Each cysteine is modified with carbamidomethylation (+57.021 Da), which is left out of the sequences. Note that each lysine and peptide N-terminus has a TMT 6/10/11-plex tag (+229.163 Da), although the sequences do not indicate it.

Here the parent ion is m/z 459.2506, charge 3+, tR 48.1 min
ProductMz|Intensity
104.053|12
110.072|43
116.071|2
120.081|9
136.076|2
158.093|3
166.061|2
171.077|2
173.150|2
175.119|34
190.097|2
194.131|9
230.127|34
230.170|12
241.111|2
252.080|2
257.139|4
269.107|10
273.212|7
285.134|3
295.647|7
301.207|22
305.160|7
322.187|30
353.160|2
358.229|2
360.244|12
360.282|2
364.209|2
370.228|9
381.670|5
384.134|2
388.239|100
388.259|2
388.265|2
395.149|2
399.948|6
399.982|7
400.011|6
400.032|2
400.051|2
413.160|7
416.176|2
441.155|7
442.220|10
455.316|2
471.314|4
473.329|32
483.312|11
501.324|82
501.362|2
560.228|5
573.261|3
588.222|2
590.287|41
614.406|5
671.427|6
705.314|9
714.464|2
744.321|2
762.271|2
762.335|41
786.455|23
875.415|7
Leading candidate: ASLLGDMHFR
Certainty: 99%
Modifications: only the fixed ones
Calculated mass: 1374.7281 Da
Error: +1.4 ppm
Intensity explained: 89%
Bonds covered: 9 of 9
Neutral mass: 1374.730 Da
Order taken from the database: none
What each peak is: 388.239 = b(2); 501.324 = b(3); 110.072 = Imm-H; 590.287 = y(4); 762.335 = y(6); 175.119 = y(1); 230.127 = y(3)²⁺; 473.329 = a(3); 322.187 = y(2); 786.455 = b(6); 301.207 = b(1); 230.170 = whole tag; 360.244 = a(2); 104.053 = Imm-M; 483.312 = b(3)-H2O; 442.220 = y(3)-NH3; 269.107 = internal MH; 120.081 = Imm-F; 370.228 = b(2)-H2O; 705.314 = y(5); 273.212 = a(1); 305.160 = y(2)-NH3; 441.155 = internal GDMH; 875.415 = y(7); 295.647 = y(4)²⁺; 671.427 = b(5); 614.406 = b(4); 381.670 = y(6)²⁺; 257.139 = internal HF-CO; 573.261 = y(4)-NH3; 285.134 = internal HF; 158.093 = y(1)-NH3; 241.111 = internal MH-CO; 384.134 = internal DMH; 416.176 = internal MHF; 353.160 = y(5)²⁺; 744.321 = y(6)-H2O

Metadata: Sample source (organism): Rattus norvegicus. Protease used: trypsin. The measurements used Q Exactive as the mass spectrometer and HCD for fragmentation.